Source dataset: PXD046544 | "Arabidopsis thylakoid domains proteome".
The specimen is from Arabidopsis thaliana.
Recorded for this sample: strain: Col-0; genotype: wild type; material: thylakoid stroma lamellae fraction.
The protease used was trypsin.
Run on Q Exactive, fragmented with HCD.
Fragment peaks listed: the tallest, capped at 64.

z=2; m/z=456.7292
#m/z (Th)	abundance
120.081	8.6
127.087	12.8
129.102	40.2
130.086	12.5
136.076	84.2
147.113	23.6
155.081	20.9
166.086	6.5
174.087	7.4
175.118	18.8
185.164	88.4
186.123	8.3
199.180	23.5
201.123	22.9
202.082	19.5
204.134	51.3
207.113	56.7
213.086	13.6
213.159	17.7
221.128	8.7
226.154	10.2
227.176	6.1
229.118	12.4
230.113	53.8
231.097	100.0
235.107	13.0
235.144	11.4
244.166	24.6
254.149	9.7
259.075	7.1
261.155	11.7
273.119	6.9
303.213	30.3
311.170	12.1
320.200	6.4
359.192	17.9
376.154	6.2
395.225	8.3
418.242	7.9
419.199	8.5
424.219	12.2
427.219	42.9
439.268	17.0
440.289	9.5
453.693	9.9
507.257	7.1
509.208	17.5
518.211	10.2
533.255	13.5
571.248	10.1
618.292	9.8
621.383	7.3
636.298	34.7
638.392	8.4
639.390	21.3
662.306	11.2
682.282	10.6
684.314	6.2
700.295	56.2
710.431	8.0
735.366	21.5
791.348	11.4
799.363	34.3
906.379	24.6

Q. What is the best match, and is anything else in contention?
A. IVEM[Oxidation]YNK
Match confidence: 99%

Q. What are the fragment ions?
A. 147.113 y1+, 261.155 y2+, 424.219 y3+, 571.248 y4+, 700.295 y5+, 799.363 y6+, 213.159 b2+, 129.102 y1-H2O+, 130.086 y1-NH3+, 507.257 y4-CH4SO+, 636.298 y5-CH4SO+, 682.282 y5-H2O+, 735.366 y6-CH4SO+, 185.164 a2+, 376.154 int(VEM[Oxidation]), 136.076 imm Y